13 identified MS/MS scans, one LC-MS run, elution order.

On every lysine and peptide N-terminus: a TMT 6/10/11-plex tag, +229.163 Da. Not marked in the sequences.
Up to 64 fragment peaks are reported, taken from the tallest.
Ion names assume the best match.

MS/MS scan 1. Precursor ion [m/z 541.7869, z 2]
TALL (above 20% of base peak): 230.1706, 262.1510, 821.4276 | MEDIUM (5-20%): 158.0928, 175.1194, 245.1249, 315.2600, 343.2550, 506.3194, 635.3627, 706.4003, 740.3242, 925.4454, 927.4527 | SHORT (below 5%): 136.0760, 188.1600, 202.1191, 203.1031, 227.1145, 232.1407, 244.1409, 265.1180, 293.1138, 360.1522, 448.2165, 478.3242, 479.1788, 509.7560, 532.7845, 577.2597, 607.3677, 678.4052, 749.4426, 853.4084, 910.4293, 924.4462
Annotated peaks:
175.1194,y1
262.1510,y2
448.2165,y4
577.2597,y5
740.3242,y6
343.2550,b1
506.3194,b2
635.3627,b3
706.4003,b4
821.4276,b5
158.0928,y1-NH3
244.1409,y2-H2O
245.1249,y2-NH3
360.1522,y3-NH3
315.2600,a1
478.3242,a2
607.3677,a3
678.4052,a4
532.7845,precursor-H2O++
265.1180,int YE-CO
293.1138,int YE
479.1788,int YEAD
136.0760,imm(Y)
230.1706,tag ion
ID: IYEADSR
Match confidence: 0.99
Not ruled out: n/a
Modified residues: only the fixed ones
Precursor error: -1.3 ppm
Share of listed intensity explained: 89%
Protein's organism: Drosophila melanogaster

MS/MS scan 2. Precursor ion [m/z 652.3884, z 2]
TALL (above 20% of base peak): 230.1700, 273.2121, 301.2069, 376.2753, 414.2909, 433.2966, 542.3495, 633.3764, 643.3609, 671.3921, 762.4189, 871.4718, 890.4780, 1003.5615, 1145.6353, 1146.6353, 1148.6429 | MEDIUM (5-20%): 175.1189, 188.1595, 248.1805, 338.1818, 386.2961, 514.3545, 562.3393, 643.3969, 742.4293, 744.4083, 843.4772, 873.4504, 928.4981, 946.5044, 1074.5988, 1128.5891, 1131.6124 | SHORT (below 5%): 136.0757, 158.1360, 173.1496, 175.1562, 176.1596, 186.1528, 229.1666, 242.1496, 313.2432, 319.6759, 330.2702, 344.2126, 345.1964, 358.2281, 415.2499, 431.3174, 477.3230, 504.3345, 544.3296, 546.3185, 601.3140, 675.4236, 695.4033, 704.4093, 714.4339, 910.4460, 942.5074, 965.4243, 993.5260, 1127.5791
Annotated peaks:
376.2753,y1
433.2966,y2
562.3393,y3
633.3764,y4
762.4189,y5
890.4780,y6
1003.5615,y7
301.2069,b1
414.2909,b2
542.3495,b3
671.3921,b4
742.4293,b5
871.4718,b6
928.4981,b7
544.3296,y3-H2O
744.4083,y5-H2O
873.4504,y6-NH3
273.2121,a1
386.2961,a2
514.3545,a3
643.3969,a4
714.4339,a5
843.4772,a6
242.1496,int LQ
230.1700,tag ion
ID: ALQEAEGK
Match confidence: 0.90
Not ruled out: n/a
Modified residues: only the fixed ones
Precursor error: +5.6 ppm
Share of listed intensity explained: 67%

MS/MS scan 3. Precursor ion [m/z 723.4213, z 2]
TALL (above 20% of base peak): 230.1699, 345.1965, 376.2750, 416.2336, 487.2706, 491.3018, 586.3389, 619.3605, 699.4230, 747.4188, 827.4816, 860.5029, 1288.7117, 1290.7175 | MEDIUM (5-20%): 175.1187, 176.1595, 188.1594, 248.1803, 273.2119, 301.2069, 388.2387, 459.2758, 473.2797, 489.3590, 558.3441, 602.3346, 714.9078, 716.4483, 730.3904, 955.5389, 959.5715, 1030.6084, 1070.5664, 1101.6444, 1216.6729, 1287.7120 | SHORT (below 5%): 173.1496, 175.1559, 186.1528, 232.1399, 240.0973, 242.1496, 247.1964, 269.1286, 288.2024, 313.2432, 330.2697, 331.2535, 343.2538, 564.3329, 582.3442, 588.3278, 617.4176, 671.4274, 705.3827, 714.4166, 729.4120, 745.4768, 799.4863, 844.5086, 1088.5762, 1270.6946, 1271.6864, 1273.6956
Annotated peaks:
376.2750,y1
491.3018,y2
619.3605,y3
747.4188,y4
860.5029,y5
959.5715,y6
1030.6084,y7
1101.6444,y8
345.1965,b1
416.2336,b2
487.2706,b3
586.3389,b4
699.4230,b5
827.4816,b6
955.5389,b7
1070.5664,b8
602.3346,y3-NH3
729.4120,y4-H2O
730.3904,y4-NH3
388.2387,a2
459.2758,a3
558.3441,a4
671.4274,a5
799.4863,a6
714.4166,precursor-H2O++
714.9078,precursor-NH3++
242.1496,int LQ
230.1699,tag ion
ID: DAAVLQQDK
Match confidence: 0.99
Not ruled out: n/a
Modified residues: only the fixed ones
Precursor error: -0.8 ppm
Share of listed intensity explained: 77%

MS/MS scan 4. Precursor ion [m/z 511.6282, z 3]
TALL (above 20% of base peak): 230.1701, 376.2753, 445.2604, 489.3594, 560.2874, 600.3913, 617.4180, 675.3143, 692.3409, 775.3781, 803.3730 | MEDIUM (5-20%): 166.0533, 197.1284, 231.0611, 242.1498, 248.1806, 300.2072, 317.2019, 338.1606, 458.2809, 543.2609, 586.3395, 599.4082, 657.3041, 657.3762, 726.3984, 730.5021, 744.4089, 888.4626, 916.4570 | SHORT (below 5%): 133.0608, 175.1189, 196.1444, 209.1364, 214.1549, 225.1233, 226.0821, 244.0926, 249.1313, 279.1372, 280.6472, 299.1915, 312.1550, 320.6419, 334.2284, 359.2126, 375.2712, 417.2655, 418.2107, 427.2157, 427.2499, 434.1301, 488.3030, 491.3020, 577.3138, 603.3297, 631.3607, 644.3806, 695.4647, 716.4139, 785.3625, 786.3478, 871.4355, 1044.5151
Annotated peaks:
376.2753,y1
489.3594,y2
617.4180,y3
730.5021,y4
317.2019,b1
445.2604,b2
560.2874,b3
675.3143,b4
803.3730,b5
916.4570,b6
1044.5151,b7
599.4082,y3-H2O
600.3913,y3-NH3
427.2499,b2-H2O
543.2609,b3-NH3
657.3041,b4-H2O
785.3625,b5-H2O
786.3478,b5-NH3
417.2655,a2
775.3781,a5
888.4626,a6
214.1549,int QL-CO
231.0611,int DD
242.1498,int QL
244.0926,int QD
230.1701,tag ion
ID: SQDDQLQLK
Match confidence: 0.99
Not ruled out: n/a
Modified residues: only the fixed ones
Precursor error: +1.0 ppm
Share of listed intensity explained: 80%
Protein's organism: Drosophila melanogaster

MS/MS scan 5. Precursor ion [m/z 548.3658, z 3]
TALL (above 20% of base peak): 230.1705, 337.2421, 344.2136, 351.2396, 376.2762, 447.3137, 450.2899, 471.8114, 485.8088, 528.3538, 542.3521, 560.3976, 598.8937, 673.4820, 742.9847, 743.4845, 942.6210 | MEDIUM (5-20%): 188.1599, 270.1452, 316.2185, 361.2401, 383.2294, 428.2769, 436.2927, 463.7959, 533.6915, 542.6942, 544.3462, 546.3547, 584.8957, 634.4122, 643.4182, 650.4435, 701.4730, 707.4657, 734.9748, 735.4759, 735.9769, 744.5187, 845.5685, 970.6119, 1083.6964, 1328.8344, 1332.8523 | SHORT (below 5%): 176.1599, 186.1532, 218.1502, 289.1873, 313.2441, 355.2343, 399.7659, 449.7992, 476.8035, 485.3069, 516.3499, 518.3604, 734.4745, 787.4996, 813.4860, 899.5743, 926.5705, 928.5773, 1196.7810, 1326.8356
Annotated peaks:
376.2762,y1
447.3137,y2
560.3976,y3
673.4820,y4
337.2421,y4++
744.5187,y5
845.5685,y6
942.6210,y7
471.8114,y7++
650.4435,y8++
344.2136,b1
701.4730,b2
351.2396,b2++
399.7659,b3++
899.5743,b4
450.2899,b4++
970.6119,b5
485.8088,b5++
1083.6964,b6
542.3521,b6++
1196.7810,b7
598.8937,b7++
634.4122,b8++
476.8035,b5-H2O++
316.2185,a1
542.6942,precursor-NH3+++
270.1452,int PTA
383.2294,int PTAI
230.1705,tag ion
ID: NKPTAIIAK
Match confidence: 0.99
Not ruled out: n/a
Modified residues: only the fixed ones
Precursor error: +0.3 ppm
Share of listed intensity explained: 70%
Protein's organism: Drosophila melanogaster

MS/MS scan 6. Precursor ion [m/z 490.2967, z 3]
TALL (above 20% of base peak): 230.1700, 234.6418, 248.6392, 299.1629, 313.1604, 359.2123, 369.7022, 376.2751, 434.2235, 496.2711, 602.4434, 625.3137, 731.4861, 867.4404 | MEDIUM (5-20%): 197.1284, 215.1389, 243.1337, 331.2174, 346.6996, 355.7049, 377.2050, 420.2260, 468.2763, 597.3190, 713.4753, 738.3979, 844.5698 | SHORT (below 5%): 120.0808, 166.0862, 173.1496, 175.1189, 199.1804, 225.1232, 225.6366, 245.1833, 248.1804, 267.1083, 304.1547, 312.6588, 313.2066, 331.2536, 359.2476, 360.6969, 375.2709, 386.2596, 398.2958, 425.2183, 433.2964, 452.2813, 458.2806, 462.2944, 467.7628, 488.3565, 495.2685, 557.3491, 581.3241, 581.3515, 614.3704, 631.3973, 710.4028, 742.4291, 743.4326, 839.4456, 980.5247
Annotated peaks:
376.2751,y1
245.1833,y2++
602.4434,y3
731.4861,y4
844.5698,y5
359.2123,b1
496.2711,b2
248.6392,b2++
625.3137,b3
313.1604,b3++
738.3979,b4
369.7022,b4++
867.4404,b5
434.2235,b5++
980.5247,b6
359.2476,y1-NH3
713.4753,y4-H2O
304.1547,b3-H2O++
360.6969,b4-H2O++
425.2183,b5-H2O++
331.2174,a1
468.2763,a2
597.3190,a3
710.4028,a4
839.4456,a5
215.1389,int EL-CO
225.1232,int EL-H2O
243.1337,int EL
267.1083,int HE
230.1700,tag ion
ID: EHELELLK
Match confidence: 0.99
Not ruled out: n/a
Modified residues: only the fixed ones
Precursor error: -1.4 ppm
Share of listed intensity explained: 81%
Protein's organism: Drosophila melanogaster

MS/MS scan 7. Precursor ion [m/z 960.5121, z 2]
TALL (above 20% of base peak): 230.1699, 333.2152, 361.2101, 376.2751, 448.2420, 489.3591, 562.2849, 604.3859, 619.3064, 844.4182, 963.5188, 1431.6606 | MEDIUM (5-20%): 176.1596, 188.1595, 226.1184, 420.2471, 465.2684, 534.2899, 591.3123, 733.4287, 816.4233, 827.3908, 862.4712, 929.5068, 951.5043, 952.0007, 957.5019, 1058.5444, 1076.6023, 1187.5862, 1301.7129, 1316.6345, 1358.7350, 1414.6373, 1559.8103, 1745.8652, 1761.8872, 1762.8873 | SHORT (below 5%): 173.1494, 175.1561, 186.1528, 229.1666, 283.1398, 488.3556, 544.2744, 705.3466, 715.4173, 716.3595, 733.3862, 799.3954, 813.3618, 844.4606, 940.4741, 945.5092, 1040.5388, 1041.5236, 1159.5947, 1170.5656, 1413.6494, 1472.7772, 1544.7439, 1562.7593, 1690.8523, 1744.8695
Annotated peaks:
376.2751,y1
489.3591,y2
604.3859,y3
733.4287,y4
862.4712,y5
963.5188,y6
1076.6023,y7
1301.7129,y9
1358.7350,y10
1472.7772,y11
1559.8103,y12
361.2101,b1
448.2420,b2
562.2849,b3
619.3064,b4
716.3595,b5
844.4182,b6
957.5019,b7
1058.5444,b8
1187.5862,b9
1316.6345,b10
1431.6606,b11
1544.7439,b12
715.4173,y4-H2O
844.4606,y5-H2O
945.5092,y6-H2O
544.2744,b3-H2O
827.3908,b6-NH3
940.4741,b7-NH3
1040.5388,b8-H2O
1041.5236,b8-NH3
1170.5656,b9-NH3
1413.6494,b11-H2O
1414.6373,b11-NH3
333.2152,a1
420.2471,a2
534.2899,a3
591.3123,a4
816.4233,a6
929.5068,a7
1159.5947,a9
951.5043,precursor-H2O++
952.0007,precursor-NH3++
226.1184,int PQ
283.1398,int GPQ
230.1699,tag ion
ID: MSNGPQLTEEDLK
Match confidence: 0.99
Not ruled out: n/a
Modified residues: only the fixed ones
Precursor error: +1.1 ppm
Share of listed intensity explained: 90%
Protein's organism: Drosophila melanogaster

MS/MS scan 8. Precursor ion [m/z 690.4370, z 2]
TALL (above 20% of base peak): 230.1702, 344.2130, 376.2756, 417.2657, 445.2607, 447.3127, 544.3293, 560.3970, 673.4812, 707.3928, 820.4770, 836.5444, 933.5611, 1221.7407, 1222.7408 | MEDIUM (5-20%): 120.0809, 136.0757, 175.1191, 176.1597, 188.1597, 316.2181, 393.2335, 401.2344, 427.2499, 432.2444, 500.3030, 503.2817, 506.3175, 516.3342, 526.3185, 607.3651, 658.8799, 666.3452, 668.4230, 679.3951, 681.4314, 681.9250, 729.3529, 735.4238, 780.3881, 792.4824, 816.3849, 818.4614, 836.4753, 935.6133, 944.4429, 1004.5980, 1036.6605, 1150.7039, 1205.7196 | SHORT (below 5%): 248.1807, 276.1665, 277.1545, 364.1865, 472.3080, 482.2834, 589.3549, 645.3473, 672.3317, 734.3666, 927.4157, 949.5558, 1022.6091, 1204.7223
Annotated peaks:
376.2756,y1
447.3127,y2
560.3970,y3
673.4812,y4
836.5444,y5
935.6133,y6
1036.6605,y7
344.2130,b1
445.2607,b2
544.3293,b3
707.3928,b4
820.4770,b5
933.5611,b6
1004.5980,b7
427.2499,b2-H2O
526.3185,b3-H2O
316.2181,a1
417.2657,a2
516.3342,a3
679.3951,a4
792.4824,a5
681.4314,precursor-H2O++
681.9250,precursor-NH3++
277.1545,int YL
364.1865,int TVY
136.0757,imm(Y)
230.1702,tag ion
ID: NTVYLLAK
Match confidence: 0.99
Not ruled out: n/a
Modified residues: only the fixed ones
Precursor error: +0.3 ppm
Share of listed intensity explained: 72%
Likely interfering peptide: YLTQTLLQSGPSM[Oxidation]ETR, charge 3, m/z 690.69; its peaks: y1 175.1191, y2 276.1665, b2 506.3175, b3 607.3651, b4 735.4238, b5 836.4753, b6 949.5558

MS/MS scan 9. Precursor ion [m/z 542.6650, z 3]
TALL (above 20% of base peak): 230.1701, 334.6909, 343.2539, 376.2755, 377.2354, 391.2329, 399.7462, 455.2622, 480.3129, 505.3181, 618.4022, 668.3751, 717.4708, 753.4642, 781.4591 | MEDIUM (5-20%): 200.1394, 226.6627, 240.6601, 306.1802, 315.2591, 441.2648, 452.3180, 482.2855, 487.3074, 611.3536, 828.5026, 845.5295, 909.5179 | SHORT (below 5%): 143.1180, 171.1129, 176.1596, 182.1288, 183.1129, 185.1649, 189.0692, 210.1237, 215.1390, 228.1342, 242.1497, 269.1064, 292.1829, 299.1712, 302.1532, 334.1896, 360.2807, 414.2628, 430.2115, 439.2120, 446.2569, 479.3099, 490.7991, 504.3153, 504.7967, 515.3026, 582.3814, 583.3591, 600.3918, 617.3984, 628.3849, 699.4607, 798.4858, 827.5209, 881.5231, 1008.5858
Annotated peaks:
376.2755,y1
505.3181,y2
618.4022,y3
717.4708,y4
845.5295,y5
343.2539,b1
480.3129,b2
240.6601,b2++
611.3536,b3
306.1802,b3++
668.3751,b4
334.6909,b4++
781.4591,b5
391.2329,b5++
909.5179,b6
455.2622,b6++
1008.5858,b7
504.7967,b7++
487.3074,y2-H2O
600.3918,y3-H2O
699.4607,y4-H2O
827.5209,y5-H2O
828.5026,y5-NH3
414.2628,y5-H2O++
446.2569,b6-H2O++
315.2591,a1
452.3180,a2
583.3591,a3
753.4642,a5
881.5231,a6
143.1180,int GL-CO
171.1129,int GL
189.0692,int MG
200.1394,int QV-CO
228.1342,int QV
242.1497,int LQ
269.1064,int HM
299.1712,int GLQ
302.1532,int MGL
430.2115,int MGLQ
439.2120,int HMGL
230.1701,tag ion
ID: LHMGLQVIEK
Match confidence: 0.99
Not ruled out: n/a
Modified residues: only the fixed ones
Precursor error: -0.5 ppm
Share of listed intensity explained: 86%
Protein's organism: Drosophila melanogaster

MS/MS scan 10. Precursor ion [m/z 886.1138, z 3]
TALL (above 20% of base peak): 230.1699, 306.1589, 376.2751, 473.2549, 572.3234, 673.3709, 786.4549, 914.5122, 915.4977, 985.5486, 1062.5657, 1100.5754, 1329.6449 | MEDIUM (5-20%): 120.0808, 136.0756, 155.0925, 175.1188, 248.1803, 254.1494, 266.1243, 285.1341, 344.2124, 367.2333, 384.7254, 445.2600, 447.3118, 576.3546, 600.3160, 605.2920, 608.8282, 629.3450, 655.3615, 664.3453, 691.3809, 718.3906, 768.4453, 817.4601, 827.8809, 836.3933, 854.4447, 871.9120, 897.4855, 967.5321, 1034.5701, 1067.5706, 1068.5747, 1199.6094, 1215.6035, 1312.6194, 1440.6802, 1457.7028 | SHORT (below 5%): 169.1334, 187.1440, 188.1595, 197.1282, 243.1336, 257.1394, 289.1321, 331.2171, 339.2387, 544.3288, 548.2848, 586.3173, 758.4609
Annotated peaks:
175.1188,y1
306.1589,y2
548.2848,y4
718.3906,y6
817.4601,y7
914.5122,y8
985.5486,y9
1100.5754,y10
1215.6035,y11
1329.6449,y12
1457.7028,y13
344.2124,b1
473.2549,b2
572.3234,b3
673.3709,b4
786.4549,b5
915.4977,b6
1062.5657,b7
600.3160,b8++
664.3453,b9++
836.3933,b12++
871.9120,b13++
289.1321,y2-NH3
967.5321,y9-H2O
1312.6194,y12-NH3
1440.6802,y13-NH3
655.3615,b4-H2O
768.4453,b5-H2O
897.4855,b6-H2O
827.8809,b12-NH3++
445.2600,a2
544.3288,a3
758.4609,a5
1034.5701,a7
169.1334,int PV-CO
197.1282,int PV
243.1336,int LE
254.1494,int PVG
257.1394,int FH-CO
266.1243,int HQ
285.1341,int FH
367.2333,int PVGL
120.0808,imm(F)
230.1699,tag ion
ID: NEVTLEFHQNDDAPVGLLEMR
Match confidence: 0.99
Not ruled out: n/a
Modified residues: only the fixed ones
Precursor error: +1.1 ppm
Share of listed intensity explained: 81%
Protein's organism: Drosophila melanogaster

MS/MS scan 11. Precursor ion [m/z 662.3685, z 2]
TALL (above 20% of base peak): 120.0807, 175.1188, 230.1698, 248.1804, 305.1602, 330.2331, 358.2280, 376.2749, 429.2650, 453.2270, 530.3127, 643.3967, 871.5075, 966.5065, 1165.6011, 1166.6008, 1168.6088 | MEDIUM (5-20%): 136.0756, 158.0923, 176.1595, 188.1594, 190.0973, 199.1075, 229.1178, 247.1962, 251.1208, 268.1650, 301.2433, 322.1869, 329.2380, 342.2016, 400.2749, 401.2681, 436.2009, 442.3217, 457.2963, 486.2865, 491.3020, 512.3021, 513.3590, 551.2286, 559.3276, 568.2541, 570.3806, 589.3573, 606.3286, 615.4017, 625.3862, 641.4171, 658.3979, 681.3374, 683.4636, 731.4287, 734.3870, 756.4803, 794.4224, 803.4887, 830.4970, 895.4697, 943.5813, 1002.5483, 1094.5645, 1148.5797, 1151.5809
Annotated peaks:
175.1188,y1
322.1869,y2
453.2270,y3
568.2541,y4
681.3374,y5
794.4224,y6
895.4697,y7
966.5065,y8
358.2280,b1
429.2650,b2
530.3127,b3
643.3967,b4
756.4803,b5
871.5075,b6
1002.5483,b7
158.0923,y1-NH3
305.1602,y2-NH3
436.2009,y3-NH3
551.2286,y4-NH3
512.3021,b3-H2O
625.3862,b4-H2O
330.2331,a1
401.2681,a2
615.4017,a4
229.1178,int LD
342.2016,int LLD
120.0807,imm(F)
230.1698,tag ion
ID: QATLLDMFR
Match confidence: 0.99
Not ruled out: n/a
Modified residues: only the fixed ones
Precursor error: +0.4 ppm
Share of listed intensity explained: 61%

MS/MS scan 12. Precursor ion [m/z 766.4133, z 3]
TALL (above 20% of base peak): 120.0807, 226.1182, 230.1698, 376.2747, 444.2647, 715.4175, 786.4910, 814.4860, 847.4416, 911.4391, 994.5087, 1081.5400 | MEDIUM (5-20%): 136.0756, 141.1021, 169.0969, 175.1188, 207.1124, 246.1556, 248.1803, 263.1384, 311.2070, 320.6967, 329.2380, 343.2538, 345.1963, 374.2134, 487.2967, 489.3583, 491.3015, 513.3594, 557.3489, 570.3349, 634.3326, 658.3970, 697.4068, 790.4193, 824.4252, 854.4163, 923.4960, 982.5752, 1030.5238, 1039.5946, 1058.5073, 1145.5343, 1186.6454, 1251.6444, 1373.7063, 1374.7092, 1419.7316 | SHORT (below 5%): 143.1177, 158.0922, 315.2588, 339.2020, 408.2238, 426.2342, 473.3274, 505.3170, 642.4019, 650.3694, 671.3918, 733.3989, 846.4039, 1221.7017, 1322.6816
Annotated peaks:
175.1188,y1
246.1556,y2
374.2134,y3
487.2967,y4
634.3326,y5
854.4163,y7
911.4391,y8
1058.5073,y9
1145.5343,y10
329.2380,b1
444.2647,b2
557.3489,b3
658.3970,b4
715.4175,b5
814.4860,b6
982.5752,b8
1039.5946,b9
158.0922,y1-NH3
570.3349,y5-CH4SO
733.3989,y6-CH4SO
790.4193,y7-CH4SO
847.4416,y8-CH4SO
994.5087,y9-CH4SO
1081.5400,y10-CH4SO
1251.6444,y12-CH4SO
1322.6816,y13-CH4SO
1419.7316,y14-CH4SO
697.4068,b5-H2O
1221.7017,b11-H2O
786.4910,a6
141.1021,int PA-CO
169.0969,int PA
226.1182,int PAG
339.2020,int PAGL
426.2342,int PAGLS
120.0807,imm(F)
136.0756,imm(Y)
230.1698,tag ion
ID: VDLTGVPAGLSFGGYM[Oxidation]IQAR
Match confidence: 0.99
Not ruled out: n/a
Modified residues: oxidation on M16
Precursor error: +4.0 ppm
Share of listed intensity explained: 79%

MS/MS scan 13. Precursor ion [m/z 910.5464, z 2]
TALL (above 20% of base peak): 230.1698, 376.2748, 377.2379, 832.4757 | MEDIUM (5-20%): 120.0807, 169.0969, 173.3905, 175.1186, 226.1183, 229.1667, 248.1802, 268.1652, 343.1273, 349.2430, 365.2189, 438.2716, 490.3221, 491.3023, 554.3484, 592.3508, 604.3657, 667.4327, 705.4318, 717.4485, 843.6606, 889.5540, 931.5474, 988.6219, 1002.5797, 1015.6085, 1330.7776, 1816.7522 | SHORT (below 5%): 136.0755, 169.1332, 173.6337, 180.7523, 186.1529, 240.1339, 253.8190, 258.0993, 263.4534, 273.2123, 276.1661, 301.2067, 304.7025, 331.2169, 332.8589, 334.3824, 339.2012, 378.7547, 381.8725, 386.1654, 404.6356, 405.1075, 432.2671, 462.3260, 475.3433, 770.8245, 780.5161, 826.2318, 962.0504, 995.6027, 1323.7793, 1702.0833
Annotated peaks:
376.2748,y1
491.3023,y2
592.3508,y3
705.4318,y4
889.5540,y6
988.6219,y7
1330.7776,y10
377.2379,b1
490.3221,b2
604.3657,b3
717.4485,b4
832.4757,b5
931.5474,b6
1002.5797,b7
349.2430,a1
462.3260,a2
120.0807,imm(F)
230.1698,tag ion
ID: FINLDVAILTDK
Match confidence: 0.99
Not ruled out: n/a
Modified residues: only the fixed ones
Precursor error: -4.3 ppm
Share of listed intensity explained: 60%
Protein's organism: Drosophila melanogaster

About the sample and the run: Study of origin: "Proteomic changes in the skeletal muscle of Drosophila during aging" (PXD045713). This one is from Drosophila melanogaster. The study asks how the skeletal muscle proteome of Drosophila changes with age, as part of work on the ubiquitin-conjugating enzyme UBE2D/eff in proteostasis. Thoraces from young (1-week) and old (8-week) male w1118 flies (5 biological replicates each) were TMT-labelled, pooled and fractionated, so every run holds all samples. Experimental condition: run type: fraction series; strain: w1118; material: thorax (skeletal muscle), male; mixed conditions: age 1 week and 8 weeks; fraction: 9. Digestion: trypsin. Acquisition: HCD on Orbitrap Fusion.